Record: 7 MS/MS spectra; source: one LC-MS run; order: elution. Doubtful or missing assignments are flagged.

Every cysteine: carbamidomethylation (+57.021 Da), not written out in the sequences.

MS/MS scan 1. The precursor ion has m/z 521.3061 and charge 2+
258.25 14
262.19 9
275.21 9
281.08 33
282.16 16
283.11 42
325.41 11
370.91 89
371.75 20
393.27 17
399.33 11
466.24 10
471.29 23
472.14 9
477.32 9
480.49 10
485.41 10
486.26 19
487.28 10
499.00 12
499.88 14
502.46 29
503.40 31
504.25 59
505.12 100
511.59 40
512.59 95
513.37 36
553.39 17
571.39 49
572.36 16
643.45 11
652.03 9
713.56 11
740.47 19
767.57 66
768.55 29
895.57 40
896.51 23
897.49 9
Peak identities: y2 +QK = 275.21, y4 +PV = 471.29, y5 +T = 572.36, y6 +A = 643.45, b3 +RLE = 399.33, b5 +AT = 571.39, b7 +PV = 767.57, b8 +Q = 895.57, b5-18 = 553.39, prec-18^2 = 512.59, y4+i = 472.14, b7+i = 768.55, b8+i = 896.51
Potential peptides: {"RLEATPVQK": 0.80, "other": 0.20}

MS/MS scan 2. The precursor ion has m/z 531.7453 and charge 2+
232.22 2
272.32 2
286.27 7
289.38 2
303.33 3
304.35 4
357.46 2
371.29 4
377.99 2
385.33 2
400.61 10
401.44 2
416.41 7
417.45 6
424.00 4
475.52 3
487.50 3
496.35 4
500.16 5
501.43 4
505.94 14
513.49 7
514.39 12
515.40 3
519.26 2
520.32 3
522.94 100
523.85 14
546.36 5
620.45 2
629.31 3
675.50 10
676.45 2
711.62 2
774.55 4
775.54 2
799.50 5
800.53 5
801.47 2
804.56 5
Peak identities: y2 +ER = 304.35, y4 +EI = 546.36, y5 +E = 675.50, y6 +V = 774.55, y2-18 = 286.27, b2-17 = 272.32, b3-17 = 371.29, b5-17 = 629.31, prec-18^2 = 522.94, y5+i = 676.45, y6+i = 775.54
Potential peptides: {"QCVEEIER": 0.75, "other": 0.25}

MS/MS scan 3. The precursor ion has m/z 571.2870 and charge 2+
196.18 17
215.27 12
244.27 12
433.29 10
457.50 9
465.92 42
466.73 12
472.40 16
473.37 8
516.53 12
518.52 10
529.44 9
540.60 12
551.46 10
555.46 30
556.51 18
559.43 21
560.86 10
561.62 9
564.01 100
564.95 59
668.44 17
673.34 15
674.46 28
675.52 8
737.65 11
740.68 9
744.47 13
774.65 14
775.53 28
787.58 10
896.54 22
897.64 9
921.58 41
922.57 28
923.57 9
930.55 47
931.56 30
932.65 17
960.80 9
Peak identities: b9 = 896.54, b9+i = 897.64
Potential peptides: {"QEEGAPGARAR": 0.40, "other": 0.60}

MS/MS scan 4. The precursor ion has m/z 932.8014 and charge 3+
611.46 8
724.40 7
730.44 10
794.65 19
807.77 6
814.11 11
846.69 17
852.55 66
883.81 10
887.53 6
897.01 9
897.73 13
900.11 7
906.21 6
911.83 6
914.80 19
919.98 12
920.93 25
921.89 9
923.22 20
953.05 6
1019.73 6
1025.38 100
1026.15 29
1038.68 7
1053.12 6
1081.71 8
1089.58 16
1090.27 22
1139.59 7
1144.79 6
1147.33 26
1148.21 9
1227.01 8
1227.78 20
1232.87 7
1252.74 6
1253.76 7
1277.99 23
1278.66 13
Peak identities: y16^2 = 919.98, y18^2 +PL = 1025.38, y19^2 +E = 1089.58, y20^2 +D = 1147.33, y22^2 +TC = 1277.99, y22^3 = 852.55
Potential peptides: {"LETCDEPLWNIQATIELQTSHVAK": 0.90}
Error: +0.8 ppm
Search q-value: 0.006

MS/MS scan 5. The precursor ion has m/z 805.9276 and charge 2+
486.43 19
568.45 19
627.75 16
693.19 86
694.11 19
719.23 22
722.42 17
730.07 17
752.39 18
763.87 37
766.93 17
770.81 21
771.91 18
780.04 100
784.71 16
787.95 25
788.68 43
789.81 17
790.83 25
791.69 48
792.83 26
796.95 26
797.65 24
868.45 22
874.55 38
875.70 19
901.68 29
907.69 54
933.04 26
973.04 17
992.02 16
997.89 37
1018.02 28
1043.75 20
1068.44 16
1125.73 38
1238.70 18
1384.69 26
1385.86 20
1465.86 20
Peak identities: no ion series assigned
Potential peptides: not identified

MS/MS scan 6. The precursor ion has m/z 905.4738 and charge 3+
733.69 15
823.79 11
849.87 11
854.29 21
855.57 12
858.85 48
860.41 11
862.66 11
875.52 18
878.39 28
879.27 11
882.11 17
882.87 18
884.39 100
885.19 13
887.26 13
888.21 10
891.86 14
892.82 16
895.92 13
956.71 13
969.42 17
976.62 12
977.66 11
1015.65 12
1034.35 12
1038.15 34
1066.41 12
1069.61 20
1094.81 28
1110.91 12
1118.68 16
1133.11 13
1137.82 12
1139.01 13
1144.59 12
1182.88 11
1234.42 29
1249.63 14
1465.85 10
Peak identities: y7 = 855.57, y8 +T = 956.71, y9 +L = 1069.61, y10 +I = 1182.88, y12 +PW = 1465.85, y12^2 = 733.69, b7 = 884.39, b8 +M = 1015.65, b10 +SM[Oxidation] = 1249.63, b13^2 +PWI = 823.79, b20^2 = 1234.42
Potential peptides: {"RIQFPIEMSM[Oxidation]PWILTDHILETK": 0.45, "RIQFPIEM[Oxidation]SMPWILTDHILETK": 0.45}

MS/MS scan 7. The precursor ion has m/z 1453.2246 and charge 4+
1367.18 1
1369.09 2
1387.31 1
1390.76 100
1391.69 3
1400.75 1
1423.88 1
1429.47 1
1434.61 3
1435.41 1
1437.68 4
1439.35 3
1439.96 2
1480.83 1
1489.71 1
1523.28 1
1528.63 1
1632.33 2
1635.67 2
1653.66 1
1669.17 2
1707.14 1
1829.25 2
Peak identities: no ion series assigned
Potential peptides: no peptide assigned

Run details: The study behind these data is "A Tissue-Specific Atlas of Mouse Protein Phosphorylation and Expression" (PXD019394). The biological material was derived from Mus musculus. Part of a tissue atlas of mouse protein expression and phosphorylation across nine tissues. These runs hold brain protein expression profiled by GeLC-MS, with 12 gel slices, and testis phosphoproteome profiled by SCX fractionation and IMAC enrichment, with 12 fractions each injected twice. Experimental condition: run type: fraction series; material: brain; extract: whole proteome, in-gel tryptic digest; fraction: 4. Protein cleavage by trypsin. Instrument: LTQ Orbitrap (fragmentation by CID). Expect fragment mass errors of up to 0.5 m/z.